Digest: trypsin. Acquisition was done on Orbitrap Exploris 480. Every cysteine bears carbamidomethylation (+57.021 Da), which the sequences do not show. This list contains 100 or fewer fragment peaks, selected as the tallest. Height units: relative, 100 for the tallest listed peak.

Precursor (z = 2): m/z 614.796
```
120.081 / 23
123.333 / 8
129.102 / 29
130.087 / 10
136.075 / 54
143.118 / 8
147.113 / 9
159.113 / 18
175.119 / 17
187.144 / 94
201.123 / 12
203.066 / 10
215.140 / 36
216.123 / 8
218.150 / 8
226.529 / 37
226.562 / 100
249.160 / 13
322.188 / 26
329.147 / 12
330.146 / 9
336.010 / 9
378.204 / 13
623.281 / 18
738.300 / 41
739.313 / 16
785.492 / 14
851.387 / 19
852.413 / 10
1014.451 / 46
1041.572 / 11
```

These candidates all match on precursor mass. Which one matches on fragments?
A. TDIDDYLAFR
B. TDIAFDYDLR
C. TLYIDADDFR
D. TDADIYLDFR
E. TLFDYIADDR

C
Totals of matched b and y ions: 2 for A, 1 for B, 8 for C, 2 for D and 3 for E.

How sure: confident
Labelled peaks: 175.119 [y1], 322.188 [y2], 623.281 [y5], 738.300 [y6], 851.387 [y7], 1014.451 [y8], 215.140 [b2], 378.204 [b3], 187.144 [a2], 120.081 [imm(F)], 136.075 [imm(Y)]